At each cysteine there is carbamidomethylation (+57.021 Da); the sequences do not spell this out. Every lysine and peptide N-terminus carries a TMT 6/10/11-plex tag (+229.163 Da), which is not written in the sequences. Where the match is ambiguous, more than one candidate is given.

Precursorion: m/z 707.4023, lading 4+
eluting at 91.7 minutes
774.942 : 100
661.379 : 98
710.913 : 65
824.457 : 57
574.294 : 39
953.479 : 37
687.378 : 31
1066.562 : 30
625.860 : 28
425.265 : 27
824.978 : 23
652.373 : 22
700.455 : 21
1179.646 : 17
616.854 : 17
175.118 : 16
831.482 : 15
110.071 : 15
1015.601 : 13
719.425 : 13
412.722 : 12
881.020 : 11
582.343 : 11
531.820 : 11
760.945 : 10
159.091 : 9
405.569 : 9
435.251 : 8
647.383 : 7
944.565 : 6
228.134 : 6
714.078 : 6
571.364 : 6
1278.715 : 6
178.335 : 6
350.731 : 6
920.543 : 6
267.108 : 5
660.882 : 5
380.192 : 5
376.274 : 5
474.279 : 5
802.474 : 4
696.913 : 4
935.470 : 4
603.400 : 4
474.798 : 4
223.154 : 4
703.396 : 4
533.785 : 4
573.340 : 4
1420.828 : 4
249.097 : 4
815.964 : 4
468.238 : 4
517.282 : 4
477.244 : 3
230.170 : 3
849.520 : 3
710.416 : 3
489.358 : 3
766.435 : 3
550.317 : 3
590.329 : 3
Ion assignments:
ion	m/z
y1 +R	175.118
y5	574.294
y6 +I	687.378
y7^2 +H	412.722
y8 +E	953.479
y8^2	477.244
y9 +I	1066.562
y9^2	533.785
y10 +L	1179.646
y10^2	590.329
y11 +V	1278.715
b3 +KFD	849.520
b3^2	425.265
b4^2 +V	474.798
b5^2 +N	531.820
b6^2 +T	582.343
b7^2 +S	625.860
b8^2 +A	661.379
b9 +V	1420.828
b9^2	710.913
b10^2 +Q	774.942
b12^2 +VL	881.020
b15^3 +IEH	714.078
y8-H2O	935.470
y8-H2O^2	468.238
b6-H2O^2	573.340
b7-H2O^2	616.854
b8-H2O^2	652.373
b10-NH3^2	766.435
b11-NH3^2	815.964
VQ internal	228.134
EH-H2O internal	249.097
EH internal	267.108
IEH internal	380.192
immonium H	110.071
tag ion	230.170
Proposed sequence: KFDVNTSAVQVLIEHIGNLDR
Conf.: very high, 99%
Alternative assignments: nothing close
Molecular formula: C120[13C]8H210N32[15N]2O37
Precursor error: -0.2 ppm
Explained intensity: 72%
Cleavages seen: 15 of 20
Protein match: Clathrin heavy chain 1 (CLTC, Q00610)
Protein's organism: Homo sapiens
Neutral mass: 2825.580 Da

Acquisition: Material from Homo sapiens was analysed. The sample: material: cultured cells. Proteolysis was carried out with trypsin. Acquired on Orbitrap Fusion Lumos with HCD.